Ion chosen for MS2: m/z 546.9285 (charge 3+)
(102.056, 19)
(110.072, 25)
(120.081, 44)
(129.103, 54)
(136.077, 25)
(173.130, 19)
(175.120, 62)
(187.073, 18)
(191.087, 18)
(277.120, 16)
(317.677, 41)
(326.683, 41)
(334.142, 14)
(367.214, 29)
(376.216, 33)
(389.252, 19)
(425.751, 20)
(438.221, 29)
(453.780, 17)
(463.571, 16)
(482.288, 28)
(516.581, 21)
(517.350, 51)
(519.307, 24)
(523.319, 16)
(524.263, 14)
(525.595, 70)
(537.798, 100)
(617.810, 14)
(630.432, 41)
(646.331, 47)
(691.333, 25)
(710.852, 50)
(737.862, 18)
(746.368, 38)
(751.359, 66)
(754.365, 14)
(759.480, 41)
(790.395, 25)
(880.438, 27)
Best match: M[Oxidation]AEANRAFAHYRW
Conf.: 90%
Modifications: oxidation on M1
Elemental formula: C73H103N23O19S
Calculated monoisotopic mass: 1637.7521 Da
Share of listed intensity explained: 29%
Cleavages seen: 4 of 12
Source protein: Small ribosomal subunit protein uS7 (rpsG, A0A8S0XVA0)
Position in protein: 144-156
Peak labels:
  102.056 E immonium
  110.072 H immonium
  120.081 F immonium
  136.077 Y immonium
  191.087 a2
  524.263 y3
  525.595 precursor-CH4SO+++
  646.331 y10++
  710.852 y11++
  737.862 y12-NH3++
  746.368 y12++

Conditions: Sample: Acididesulfobacillus acetoxydans. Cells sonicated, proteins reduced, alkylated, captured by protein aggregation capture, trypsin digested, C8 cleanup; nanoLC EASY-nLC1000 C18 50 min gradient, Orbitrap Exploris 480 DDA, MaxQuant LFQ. Experimental condition: strain: DSM 29876; material: cells; medium: anoxic basal medium with glycerol and yeast extract; time: mid-exponential phase; treatment: sulfate as electron acceptor (20 mM sulfate). Digestion protease: trypsin. Peptides were fragmented with HCD and the spectra were recorded on Orbitrap Exploris 480.